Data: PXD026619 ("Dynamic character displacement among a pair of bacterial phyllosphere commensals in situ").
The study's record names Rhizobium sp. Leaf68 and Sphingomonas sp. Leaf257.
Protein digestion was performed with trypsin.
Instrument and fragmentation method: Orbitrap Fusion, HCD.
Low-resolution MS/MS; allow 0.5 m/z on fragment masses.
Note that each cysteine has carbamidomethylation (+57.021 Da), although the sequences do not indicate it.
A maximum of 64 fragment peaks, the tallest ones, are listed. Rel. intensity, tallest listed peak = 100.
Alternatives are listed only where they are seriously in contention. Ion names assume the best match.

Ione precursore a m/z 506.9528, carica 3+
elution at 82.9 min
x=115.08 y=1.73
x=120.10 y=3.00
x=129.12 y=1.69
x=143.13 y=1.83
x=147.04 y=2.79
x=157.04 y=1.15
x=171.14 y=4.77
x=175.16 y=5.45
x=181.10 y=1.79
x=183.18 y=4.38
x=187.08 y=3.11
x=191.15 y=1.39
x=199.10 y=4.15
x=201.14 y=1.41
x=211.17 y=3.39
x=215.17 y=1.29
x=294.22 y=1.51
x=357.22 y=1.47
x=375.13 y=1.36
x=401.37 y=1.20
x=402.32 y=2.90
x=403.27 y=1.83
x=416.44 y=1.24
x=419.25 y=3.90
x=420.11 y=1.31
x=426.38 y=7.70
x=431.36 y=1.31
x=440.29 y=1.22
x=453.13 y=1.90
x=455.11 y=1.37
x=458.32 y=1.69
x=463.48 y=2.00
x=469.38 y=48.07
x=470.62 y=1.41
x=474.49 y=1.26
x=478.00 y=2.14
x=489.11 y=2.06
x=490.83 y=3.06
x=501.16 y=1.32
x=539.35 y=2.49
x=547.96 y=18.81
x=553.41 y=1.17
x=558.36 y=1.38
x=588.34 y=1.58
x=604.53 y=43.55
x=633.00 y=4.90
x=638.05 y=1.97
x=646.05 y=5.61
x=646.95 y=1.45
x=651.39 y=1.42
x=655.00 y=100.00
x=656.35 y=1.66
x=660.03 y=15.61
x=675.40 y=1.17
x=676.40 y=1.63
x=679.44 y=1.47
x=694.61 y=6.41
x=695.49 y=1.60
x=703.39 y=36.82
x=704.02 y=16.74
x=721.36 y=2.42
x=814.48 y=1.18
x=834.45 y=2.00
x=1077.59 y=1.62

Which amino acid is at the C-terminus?
R, arginine.

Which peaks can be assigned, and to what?
ion	m/z
y10(2+)	655.00
y11(3+)	469.38
y9(2+)	604.53
y11(2+)	703.39
y8(2+)	547.96
y6(2+)	426.38
y11-18(2+)	694.61
y10-18(2+)	646.05
y1	175.16
a2	183.18
y3	419.25
b2	211.17
y7(2+)	490.83
imm(F)	120.10
y3-17	402.32
b5	539.35
y5-17	721.36
y3+i	420.11

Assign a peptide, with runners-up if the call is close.
* LPTLNELYRPFR (firm)